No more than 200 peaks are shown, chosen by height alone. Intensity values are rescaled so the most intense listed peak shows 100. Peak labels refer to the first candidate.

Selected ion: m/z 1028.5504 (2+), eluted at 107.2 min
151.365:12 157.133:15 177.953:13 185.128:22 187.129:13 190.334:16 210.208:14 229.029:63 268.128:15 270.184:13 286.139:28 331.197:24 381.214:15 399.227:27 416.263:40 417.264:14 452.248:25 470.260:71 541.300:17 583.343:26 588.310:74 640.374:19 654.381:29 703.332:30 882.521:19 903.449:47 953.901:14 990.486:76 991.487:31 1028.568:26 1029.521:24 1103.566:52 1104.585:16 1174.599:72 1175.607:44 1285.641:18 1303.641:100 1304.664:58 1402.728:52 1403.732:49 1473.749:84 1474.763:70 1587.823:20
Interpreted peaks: y13 = 1303.641; y15 = 1473.749; y10 = 990.486; y6 = 588.310; y12 = 1174.599; b4 = 470.260; y15 M+1 = 1474.763; y11 = 1103.566; y14 = 1402.728; y14 M+1 = 1403.732; y9 = 903.449; y12 M+1 = 1175.607; y4 = 416.263; y10 M+1 = 991.487; y7 = 703.332; b6 = 654.381; internal EK[+27.9949] = 286.139; y4-NH3 = 399.227; b5 = 583.343; b4-H2O = 452.248; b2 = 185.128; y13-H2O = 1285.641; internal EK[+27.9949]-H2O = 268.128; a2 = 157.133; y4 M+1 = 417.264
Peptide: AIEK[+27.9949]LAVEALSSLDGDLAGR [very likely]
Chemical formula: C88H150N24O32; Error: +0.7 ppm; Explained intensity: 74%; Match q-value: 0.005; Taxon: Homo sapiens; Precursor neutral mass: 2055.086 Da; Residues the ladder does not order: A1-I2, E3-K4, S12-L13, G15-D16, L17-R20

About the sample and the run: The analysed material came from Homo sapiens. Sample conditions: material: frontal cortex; clinical group: Alzheimer's disease. The enzyme used for digestion was trypsin. Fragmentation by HCD; spectra measured on Orbitrap Eclipse.